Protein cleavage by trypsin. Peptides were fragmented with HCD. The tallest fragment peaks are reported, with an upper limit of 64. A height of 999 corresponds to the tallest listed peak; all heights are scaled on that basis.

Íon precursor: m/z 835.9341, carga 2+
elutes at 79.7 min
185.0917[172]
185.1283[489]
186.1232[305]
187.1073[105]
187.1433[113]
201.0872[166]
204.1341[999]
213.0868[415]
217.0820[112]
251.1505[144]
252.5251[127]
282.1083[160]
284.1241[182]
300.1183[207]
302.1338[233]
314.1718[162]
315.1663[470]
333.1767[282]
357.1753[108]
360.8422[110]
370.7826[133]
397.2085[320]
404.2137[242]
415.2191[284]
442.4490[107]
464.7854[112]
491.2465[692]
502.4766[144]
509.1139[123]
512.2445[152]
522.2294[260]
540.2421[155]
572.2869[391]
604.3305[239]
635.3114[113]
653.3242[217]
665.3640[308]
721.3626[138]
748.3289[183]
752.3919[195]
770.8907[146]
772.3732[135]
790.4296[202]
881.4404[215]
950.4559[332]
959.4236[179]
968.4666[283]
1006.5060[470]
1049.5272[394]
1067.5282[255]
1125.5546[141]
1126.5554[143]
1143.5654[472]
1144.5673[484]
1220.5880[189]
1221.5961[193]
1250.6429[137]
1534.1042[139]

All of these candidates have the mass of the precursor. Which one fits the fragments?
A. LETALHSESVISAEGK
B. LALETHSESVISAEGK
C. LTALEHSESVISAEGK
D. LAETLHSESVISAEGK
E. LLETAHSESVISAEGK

Select D (LAETLHSESVISAEGK). b and y ions that find a matching peak: 15 for A, 15 for B, 14 for C, 17 for D and 14 for E.

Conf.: 99%
Explained peaks: 204.13 (y2), 333.18 (y3), 404.21 (y4), 491.25 (y5), 604.33 (y6), 790.43 (y8), 1006.51 (y10), 1143.57 (y11), 572.29 (y11 2+), 185.13 (b2), 314.17 (b3), 415.22 (b4), 665.36 (b6), 752.39 (b7), 881.44 (b8), 968.47 (b9), 1067.53 (b10), 186.12 (y2-H2O), 187.11 (y2-NH3), 315.17 (y3-H2O), 1125.55 (y11-H2O), 397.21 (b4-H2O), 950.46 (b9-H2O), 1049.53 (b10-H2O), 201.09 (AE internal), 217.08 (SE internal), 251.15 (LH internal), 284.12 (AET-H2O internal), 302.13 (AET internal), 1126.56 (y11-H2O M+1), 1144.57 (y11 M+1)